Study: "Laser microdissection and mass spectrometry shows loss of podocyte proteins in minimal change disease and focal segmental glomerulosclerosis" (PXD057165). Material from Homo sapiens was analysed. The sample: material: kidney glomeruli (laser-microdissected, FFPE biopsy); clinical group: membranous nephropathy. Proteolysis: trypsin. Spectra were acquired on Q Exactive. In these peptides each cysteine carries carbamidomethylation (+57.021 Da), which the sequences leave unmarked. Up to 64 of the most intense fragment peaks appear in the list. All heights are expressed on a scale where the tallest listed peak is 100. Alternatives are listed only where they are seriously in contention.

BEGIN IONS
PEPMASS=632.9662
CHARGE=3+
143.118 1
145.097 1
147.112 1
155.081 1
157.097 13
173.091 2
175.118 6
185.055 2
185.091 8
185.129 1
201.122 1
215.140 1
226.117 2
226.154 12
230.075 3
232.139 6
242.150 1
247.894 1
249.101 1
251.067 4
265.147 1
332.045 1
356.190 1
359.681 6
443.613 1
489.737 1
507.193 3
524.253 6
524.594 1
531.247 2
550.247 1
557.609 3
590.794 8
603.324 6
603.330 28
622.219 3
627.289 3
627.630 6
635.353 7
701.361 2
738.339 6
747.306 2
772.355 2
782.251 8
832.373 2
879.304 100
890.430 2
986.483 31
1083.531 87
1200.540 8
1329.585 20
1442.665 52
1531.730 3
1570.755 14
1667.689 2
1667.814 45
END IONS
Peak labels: {"y1": 175.118, "b2": 230.075, "y4-NH3^2": 265.147, "y6^2": 359.681, "y13^3": 524.253, "y9^2": 550.247, "y5": 603.330, "precursor-NH3^3": 627.289, "y7-NH3": 832.373, "y10": 1200.540, "y11": 1329.585, "y12": 1442.665, "y13": 1570.755, "y14": 1667.814}
Possible identities:
- DNPKIETSYMDGTNRR [99%]
Elemental formula: C77H125N25O29S; Calculated mass: 1895.8796 Da; Error: -1.5 ppm; Protein: Nidogen-1 (NID1, P14543); Location: 1086-1101; Order taken from the database: D1-N2, S8-M10, G12-R15